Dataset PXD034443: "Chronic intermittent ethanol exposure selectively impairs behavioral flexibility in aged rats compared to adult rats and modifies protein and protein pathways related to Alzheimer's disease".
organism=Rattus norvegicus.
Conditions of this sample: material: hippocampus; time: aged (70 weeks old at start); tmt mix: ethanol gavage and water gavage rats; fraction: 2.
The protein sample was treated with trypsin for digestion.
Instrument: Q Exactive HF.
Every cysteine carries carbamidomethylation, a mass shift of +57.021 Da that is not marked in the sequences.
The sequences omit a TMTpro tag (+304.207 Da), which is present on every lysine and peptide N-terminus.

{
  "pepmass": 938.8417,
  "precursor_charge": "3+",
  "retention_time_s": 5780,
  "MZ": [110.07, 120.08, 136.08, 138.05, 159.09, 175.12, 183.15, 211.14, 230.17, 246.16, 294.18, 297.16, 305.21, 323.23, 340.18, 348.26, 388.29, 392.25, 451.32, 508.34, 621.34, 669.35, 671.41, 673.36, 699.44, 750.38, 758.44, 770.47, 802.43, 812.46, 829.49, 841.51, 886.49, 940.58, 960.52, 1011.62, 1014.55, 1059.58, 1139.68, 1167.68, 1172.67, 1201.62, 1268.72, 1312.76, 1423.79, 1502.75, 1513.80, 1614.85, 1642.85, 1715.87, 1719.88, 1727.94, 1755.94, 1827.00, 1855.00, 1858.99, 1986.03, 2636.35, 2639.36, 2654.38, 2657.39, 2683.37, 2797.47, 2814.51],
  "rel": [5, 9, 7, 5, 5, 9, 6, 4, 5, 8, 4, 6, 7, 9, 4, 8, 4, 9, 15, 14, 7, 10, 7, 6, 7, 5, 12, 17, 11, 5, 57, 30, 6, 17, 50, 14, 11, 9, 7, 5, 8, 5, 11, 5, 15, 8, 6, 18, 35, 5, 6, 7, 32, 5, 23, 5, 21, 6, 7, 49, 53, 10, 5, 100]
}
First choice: GVRPDPLQQW[Dioxidation]ELVPIEVFEAR - 90%
Modified residues: dioxidation on W10
Molecular formula: C122[13C]7H201N31[15N]2O37
Monoisotopic mass: 2813.5037 Da
Error: -0.1 ppm
Intensity explained: 51%
Bond coverage: 10 of 20
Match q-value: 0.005
Order not fixed by the main ion series: G1-D5, P6-Q8, Q9-W10, P14-I15, V17-E19
Peak labels: 175.12 [y(1)], 246.16 [y(2)], 621.34 [y(5)], 750.38 [y(6)], 960.52 [y(8)], 1059.58 [y(9)], 1172.67 [y(10)], 1986.03 [y(16)], 829.49 [b(5)], 1167.68 [b(8)], 1513.80 [b(10)], 1642.85 [b(11)], 1755.94 [b(12)], 1855.00 [b(13)], 1502.75 [y(12)-NH3], 812.46 [b(5)-NH3], 1139.68 [a(8)], 1614.85 [a(11)], 1727.94 [a(12)], 1827.00 [a(13)], 2814.51 [p], 340.18 [int(PIE)], 120.08 [imm. F], 159.09 [imm. W], 305.21 [tag ion]